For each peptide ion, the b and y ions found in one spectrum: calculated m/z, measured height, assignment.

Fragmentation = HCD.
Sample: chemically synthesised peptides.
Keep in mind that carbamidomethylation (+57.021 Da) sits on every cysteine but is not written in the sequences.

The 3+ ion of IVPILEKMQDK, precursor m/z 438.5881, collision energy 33
147.113 319 y1
213.160 259 b2
262.140 63 y2
325.171 29 y5++
390.198 115 y3
446.234 169 y7++
502.776 176 y8++
521.239 308 y4
551.302 341 y9++
649.334 289 y5
778.376 350 y6
891.460 1000 y7
1004.544 267 y8

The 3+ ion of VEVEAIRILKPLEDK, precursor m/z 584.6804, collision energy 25
147.113 27 y1
229.118 355 b2
262.140 61 y2
301.163 10 y5++
328.187 30 b3
365.211 8 y6++
391.182 5 y3
399.229 17 b7++
455.771 11 b8++
457.229 7 b4
504.266 8 y4
512.313 6 b9++
528.266 8 b5
556.345 7 y9++
576.361 13 b10++
601.319 75 y5
612.887 28 y10++
648.406 80 y11++
712.927 255 y12++
729.414 22 y6
745.951 17 b13++
762.461 1000 y13++
797.452 6 b7
803.464 35 b14++
826.983 352 y14++
842.498 7 y7
910.536 10 b8
955.582 5 y8
1023.620 30 b9
1151.715 6 b10

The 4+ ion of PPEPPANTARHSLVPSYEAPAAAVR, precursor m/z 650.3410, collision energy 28
175.119 22 y1
195.113 6 b2
274.187 7 y2
292.679 441 y6++
324.155 34 b3
328.198 83 y7++
345.224 25 y3
416.262 73 y4
419.211 20 b12+++
456.905 41 b13+++
474.251 15 y9++
487.299 106 y5
489.928 90 b14+++
522.279 20 b15+++
551.290 64 b16+++
566.293 263 y11++
584.352 910 y6
605.644 37 b17+++
615.828 10 y12++
628.313 41 b12++
648.659 365 b18+++
655.389 226 y7
672.338 118 b19+++
684.855 182 b13++
734.389 1000 b14++
784.431 142 y8
826.431 151 b16++
907.963 93 b17++
947.495 43 y9
948.508 22 y18++
972.484 126 b18++
1008.003 141 b19++
1034.526 34 y10
1131.579 39 y11

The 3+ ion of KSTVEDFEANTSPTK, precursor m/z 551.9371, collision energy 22
147.113 30 y1
324.172 76 y6++
345.213 284 y3
359.690 242 y7++
404.198 69 b7++
416.250 147 b4
432.245 341 y4
468.719 375 b8++
504.238 257 b9++
533.293 454 y5
545.293 200 b5
561.259 77 b10++
611.783 227 b11++
647.336 1000 y6
660.320 846 b6
718.373 957 y7
807.388 791 b7
847.416 307 y8
936.431 881 b8
1007.468 238 b9

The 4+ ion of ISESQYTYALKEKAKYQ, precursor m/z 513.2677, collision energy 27
147.076 119 y1
201.123 216 b2
310.140 95 y2
319.187 7 y5++
330.166 43 b3
360.213 7 y9+++
383.708 7 y6++
414.568 106 y10+++
417.198 61 b4
438.235 37 y3
447.756 49 y7++
448.250 118 y11+++
502.605 72 y12+++
504.298 147 y8++
509.272 156 y4
539.816 469 y9++
545.257 211 b5
574.302 137 y14+++
617.316 79 y15+++
621.348 1000 y10++
635.332 52 b16+++
637.367 36 y5
646.327 455 y16+++
671.872 680 y11++
708.320 78 b6
753.404 370 y12++
766.409 50 y6
817.433 94 y13++
860.949 416 y14++
894.504 39 y7
925.470 16 y15++
1007.588 14 y8
1078.625 17 y9
1241.689 8 y10

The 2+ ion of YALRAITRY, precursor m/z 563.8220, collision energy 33
182.081 50 y1
235.108 55 b2
439.230 22 y3
446.772 10 y7++
473.285 57 b8++
482.290 1000 y8++
504.293 22 b4
552.314 19 y4
575.330 12 b5
623.351 74 y5
688.414 31 b6
789.462 24 b7

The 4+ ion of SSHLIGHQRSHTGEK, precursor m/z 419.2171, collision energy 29
147.113 437 y1
167.092 49 y3++
175.071 256 b2
217.616 39 y4++
276.155 53 y2
312.130 541 b3
333.177 293 y3
360.516 295 y9+++
366.693 54 b7++
379.523 135 y10+++
407.712 122 y7++
417.218 175 y11+++
425.214 230 b4
434.225 393 y4
454.913 251 y12+++
466.904 104 b13+++
471.741 529 y8++
500.599 625 y13+++
509.919 113 b14+++
529.610 158 y14+++
540.271 292 y9++
568.781 1000 y10++
595.320 124 b6
620.818 36 b11++
625.323 657 y11++
658.315 34 y6
681.865 487 y12++
942.475 47 y8

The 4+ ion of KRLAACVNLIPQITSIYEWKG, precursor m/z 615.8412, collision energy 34
204.134 208 y2
350.700 49 b6++
390.214 298 y3
400.234 123 b7++
457.255 406 b8++
469.325 25 b4
513.797 1000 b9++
519.256 118 y4
526.976 19 b14+++
540.362 32 b5
570.340 821 b10++
618.866 53 b11++
661.343 102 y11++
682.320 395 y5
682.895 458 b12++
739.437 81 b13++
795.404 128 y6
799.461 69 b7
833.477 63 b15++
882.436 255 y7
913.504 90 b8
971.551 25 b17++
983.483 216 y8
1026.588 125 b9
1096.567 86 y9
1139.672 272 b10